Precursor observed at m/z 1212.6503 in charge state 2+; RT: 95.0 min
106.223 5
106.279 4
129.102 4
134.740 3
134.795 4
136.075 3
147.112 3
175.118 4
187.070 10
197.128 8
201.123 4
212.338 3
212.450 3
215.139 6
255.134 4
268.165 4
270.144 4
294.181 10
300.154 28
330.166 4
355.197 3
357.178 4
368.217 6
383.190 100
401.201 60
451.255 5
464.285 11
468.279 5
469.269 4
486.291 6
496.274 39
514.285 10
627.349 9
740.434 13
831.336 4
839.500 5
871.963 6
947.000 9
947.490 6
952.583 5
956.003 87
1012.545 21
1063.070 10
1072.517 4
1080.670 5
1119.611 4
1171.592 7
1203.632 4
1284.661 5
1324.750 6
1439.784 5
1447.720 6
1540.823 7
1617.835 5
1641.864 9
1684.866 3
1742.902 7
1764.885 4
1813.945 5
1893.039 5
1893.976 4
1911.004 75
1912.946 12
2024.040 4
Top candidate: DALTLPATTTDEDKLVLYGLFK
Assignment confidence: high, 99%
PTMs: none; Precursor error: +1.0 ppm
Peak identities: 129.102 = y1-H2O; 136.075 = immonium Y; 147.112 = y1; 187.070 = b2; 197.128 = int(LT-H2O); 215.139 = int(LT); 270.144 = int(PAT); 294.181 = y2; 300.154 = b3; 383.190 = b4-H2O; 401.201 = b4; 464.285 = y4; 486.291 = a5; 496.274 = b5-H2O; 514.285 = b5; 627.349 = y5; 740.434 = y6; 839.500 = y7; 871.963 = y15^2+; 947.000 = y17-H2O^2+; 947.490 = y17-NH3^2+; 952.583 = y8; 956.003 = y17^2+; 1012.545 = y18^2+; 1063.070 = y19^2+; 1080.670 = y9; 1119.611 = y20^2+; 1203.632 = precursor-H2O^2+; 1324.750 = y11; 1439.784 = y12; 1540.823 = y13; 1641.864 = y14; 1684.866 = b16; 1742.902 = y15; 1813.945 = y16; 1893.976 = y17-NH3; 1911.004 = y17

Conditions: The sample analysed here came from Marchantia polymorpha. Conditions of this sample: run type: fraction series; material: thallus with rhizoids; pooled conditions: Tak-1, Tak-2, Mpfer-1, Mpmri-1; extract: strong cation exchange fractionation; fraction: SCX fraction 8. Peptides were produced with trypsin as the protease. Mass spectrometer: Q Exactive Plus. Fragmentation method: HCD.